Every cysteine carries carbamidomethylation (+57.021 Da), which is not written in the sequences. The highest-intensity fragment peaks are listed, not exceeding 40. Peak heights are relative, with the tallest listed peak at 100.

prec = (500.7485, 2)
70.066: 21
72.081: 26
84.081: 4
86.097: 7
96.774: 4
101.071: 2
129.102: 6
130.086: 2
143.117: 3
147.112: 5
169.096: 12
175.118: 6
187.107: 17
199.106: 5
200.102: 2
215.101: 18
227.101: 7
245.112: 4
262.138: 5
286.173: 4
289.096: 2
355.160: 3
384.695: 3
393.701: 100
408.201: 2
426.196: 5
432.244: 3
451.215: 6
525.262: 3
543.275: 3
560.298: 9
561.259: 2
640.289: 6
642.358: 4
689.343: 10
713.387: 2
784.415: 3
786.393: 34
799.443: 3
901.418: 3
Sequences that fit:
1. VDPEQAVDK, almost certain
Modifications: none; Chemical formula: C42H69N11O17; Error: -4.8 ppm; Explained intensity: 85%; Cleavages seen: 8 of 8; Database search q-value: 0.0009; Order taken from the database: none
Annotated peaks: 147.112 y1, 262.138 y2, 432.244 y4, 560.298 y5, 689.343 y6, 786.393 y7, 393.701 y7²⁺, 901.418 y8, 451.215 y8²⁺, 215.101 b2, 640.289 b6, 129.102 y1-H2O, 130.086 y1-NH3, 245.112 y2-NH3, 543.275 y5-NH3, 384.695 y7-H2O²⁺, 187.107 a2, 199.106 int. PE-CO, 200.102 int. QA, 227.101 int. PE, 355.160 int. PEQ, 426.196 int. PEQA, 525.262 int. PEQAV, 70.066 imm(P), 72.081 imm(V), 84.081 imm(K-NH3), 101.071 imm(Q)

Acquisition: Proteolysis was carried out with trypsin. The measurements used Q Exactive as the mass spectrometer and HCD for fragmentation.